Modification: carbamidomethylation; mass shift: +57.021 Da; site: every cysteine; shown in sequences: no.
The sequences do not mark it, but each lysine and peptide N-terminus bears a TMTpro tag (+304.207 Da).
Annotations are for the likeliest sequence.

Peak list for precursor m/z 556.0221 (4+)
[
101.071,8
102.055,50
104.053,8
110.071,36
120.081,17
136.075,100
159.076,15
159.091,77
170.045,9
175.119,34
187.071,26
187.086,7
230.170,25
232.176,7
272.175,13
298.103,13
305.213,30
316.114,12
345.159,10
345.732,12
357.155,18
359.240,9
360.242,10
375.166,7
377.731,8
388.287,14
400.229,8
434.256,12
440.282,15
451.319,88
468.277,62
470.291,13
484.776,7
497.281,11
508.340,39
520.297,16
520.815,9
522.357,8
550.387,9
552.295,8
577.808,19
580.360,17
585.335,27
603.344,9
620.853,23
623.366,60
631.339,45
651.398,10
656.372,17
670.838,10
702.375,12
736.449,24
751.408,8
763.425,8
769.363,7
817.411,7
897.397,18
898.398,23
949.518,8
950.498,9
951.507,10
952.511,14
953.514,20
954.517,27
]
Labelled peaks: 451.319 -> y1 +K; 377.731 -> y3(2+) +M[+15.9949]R; 552.295 -> y6(2+) +AYD; 468.277 -> b1 +Y; 631.339 -> b2 +Y; 702.375 -> b3 +A; 817.411 -> b4 +D; 736.449 -> y3-18; 345.732 -> y3-64(2+); 520.297 -> y6-64(2+); 440.282 -> a1; 603.344 -> a2; 298.103 -> internal EDA-18; 316.114 -> internal EDA; 102.055 -> Imm-E; 104.053 -> Imm-M; 136.075 -> Imm-Y; 305.213 -> cleaved tag
Possible peptides:
#1 YYADGEDAYDM[+15.9949]RK: very strong
Modified residues: oxidation on M11 | Molecular formula: C85[13C]14H147N19[15N]4O32S | Theoretical neutral mass: 2220.0654 Da | Error: -2.8 ppm | Bond coverage: 7 of 12 | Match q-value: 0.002 | Measured neutral mass: 2220.059 Da | Order not fixed by the main ion series: G5-D7, A8-D10, M11-R12

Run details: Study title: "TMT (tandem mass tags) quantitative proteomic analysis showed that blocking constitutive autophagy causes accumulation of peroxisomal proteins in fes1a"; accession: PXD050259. Sample from Arabidopsis thaliana. Experimental condition: material: seedlings; medium: MS solid medium. The protein sample was treated with trypsin for digestion. The fragmentation method was HCD, and the measurements were made on Q Exactive HF.